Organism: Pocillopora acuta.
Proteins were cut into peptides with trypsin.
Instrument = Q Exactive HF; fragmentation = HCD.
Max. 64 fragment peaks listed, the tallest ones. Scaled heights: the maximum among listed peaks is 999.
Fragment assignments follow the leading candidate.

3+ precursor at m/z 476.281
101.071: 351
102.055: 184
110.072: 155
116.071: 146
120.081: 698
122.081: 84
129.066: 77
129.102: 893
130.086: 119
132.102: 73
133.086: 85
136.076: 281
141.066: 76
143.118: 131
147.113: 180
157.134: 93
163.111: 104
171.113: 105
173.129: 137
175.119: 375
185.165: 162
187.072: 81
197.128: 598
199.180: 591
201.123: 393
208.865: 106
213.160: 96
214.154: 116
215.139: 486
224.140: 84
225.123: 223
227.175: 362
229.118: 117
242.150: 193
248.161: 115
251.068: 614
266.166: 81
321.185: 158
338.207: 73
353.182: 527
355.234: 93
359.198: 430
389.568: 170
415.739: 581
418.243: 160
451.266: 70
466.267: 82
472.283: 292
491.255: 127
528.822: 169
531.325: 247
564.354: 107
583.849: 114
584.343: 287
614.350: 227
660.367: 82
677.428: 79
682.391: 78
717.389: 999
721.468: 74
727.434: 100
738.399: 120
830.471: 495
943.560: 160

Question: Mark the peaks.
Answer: 717.389 y6 | 199.180 LL-CO internal | 415.739 y7++ | 353.182 b3-H2O | 830.471 y7 | 215.139 a2 | 359.198 y6++ | 175.119 y1 | 227.175 LL internal | 101.071 Imm-Q | 472.283 y8++ | 584.343 y10-NH3++ | 531.325 y4 | 225.123 b2-H2O | 242.150 LQ internal | 102.055 a1 | 528.822 y9++ | 943.560 y8 | 418.243 y3 | 143.118 IG-CO internal | 214.154 LQ-CO internal | 583.849 y10-H2O++ | 171.113 IG internal | 355.234 LQL internal | 466.267 b4-H2O | 660.367 y5 | 187.072 GE internal | 266.166 y4++

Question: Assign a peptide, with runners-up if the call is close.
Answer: ELQLLIGELKDR (99%)

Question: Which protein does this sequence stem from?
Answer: Coiled-coil domain-containing protein 62 (pdam_00009612, A0A3M6U045, Pocillopora damicornis), residues 136 to 147; the same sequence is also encoded elsewhere (other genes: 1).

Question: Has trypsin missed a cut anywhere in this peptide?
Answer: Yes: after K10 (1 in all).

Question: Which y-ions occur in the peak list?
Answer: y1, y3, y4, y5, y6, y7, y8 and y9.

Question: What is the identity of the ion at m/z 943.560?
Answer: For m/z 943.560, the assignment is y8: the last 8 residues (LIGELKDR), charge 1+.